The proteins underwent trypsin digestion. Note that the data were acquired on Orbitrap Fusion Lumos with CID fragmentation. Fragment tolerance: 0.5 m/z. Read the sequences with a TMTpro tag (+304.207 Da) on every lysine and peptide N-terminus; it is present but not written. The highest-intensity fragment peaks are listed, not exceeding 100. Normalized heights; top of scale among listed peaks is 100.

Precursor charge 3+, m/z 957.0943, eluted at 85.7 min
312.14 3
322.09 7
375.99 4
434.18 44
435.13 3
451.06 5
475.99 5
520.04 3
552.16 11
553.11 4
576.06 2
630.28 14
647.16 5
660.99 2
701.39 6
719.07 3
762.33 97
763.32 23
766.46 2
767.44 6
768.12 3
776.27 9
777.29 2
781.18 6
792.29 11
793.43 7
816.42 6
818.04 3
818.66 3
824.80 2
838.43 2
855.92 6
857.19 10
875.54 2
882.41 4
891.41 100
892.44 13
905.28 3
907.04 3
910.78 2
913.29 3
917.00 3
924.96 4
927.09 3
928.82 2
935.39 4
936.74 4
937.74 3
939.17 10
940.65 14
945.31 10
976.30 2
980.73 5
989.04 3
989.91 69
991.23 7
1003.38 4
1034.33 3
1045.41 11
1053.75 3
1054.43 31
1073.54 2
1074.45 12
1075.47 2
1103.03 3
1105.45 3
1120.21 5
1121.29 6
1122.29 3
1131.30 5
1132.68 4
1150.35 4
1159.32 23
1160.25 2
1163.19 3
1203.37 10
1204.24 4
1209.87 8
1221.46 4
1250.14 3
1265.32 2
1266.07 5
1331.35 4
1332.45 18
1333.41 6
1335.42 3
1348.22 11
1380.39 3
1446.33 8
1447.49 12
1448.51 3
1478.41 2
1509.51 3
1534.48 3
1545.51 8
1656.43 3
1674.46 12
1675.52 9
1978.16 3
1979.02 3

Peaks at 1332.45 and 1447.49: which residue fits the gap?
The gap is 115.04, which matches aspartate (D), residue mass 115.03.

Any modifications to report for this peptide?
No.

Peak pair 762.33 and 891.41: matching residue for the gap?
Gap of 129.08 observed, consistent with residue mass 129.04 for glutamate (E).

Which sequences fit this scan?
EPVADEEEEDSDDDVEPITEFR [very strong, 99%]

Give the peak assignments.
y7 891.41, y6 762.33, b15++ 989.91, b1 434.18, b16++ 1054.43, b18++ 1159.32, y6 iso1 763.32, b9 1332.45, b3 630.28, b14++ 940.65, y7 iso1 892.44, b7 1074.45, b10 1447.49, b21++ 1348.22, b16-H2O++ 1045.41, y4 552.16, b6 945.31, b8 1203.37, y2 322.09, b9 iso1 1333.41, b4 701.39, y3 451.06, b8 iso1 1204.24, y4 iso1 553.11, b17++ 1103.03, y9 1105.45, b11 1534.48, b1 iso1 435.13, y11 1335.42, b10 iso1 1448.51, b7 iso1 1075.47

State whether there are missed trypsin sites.
None.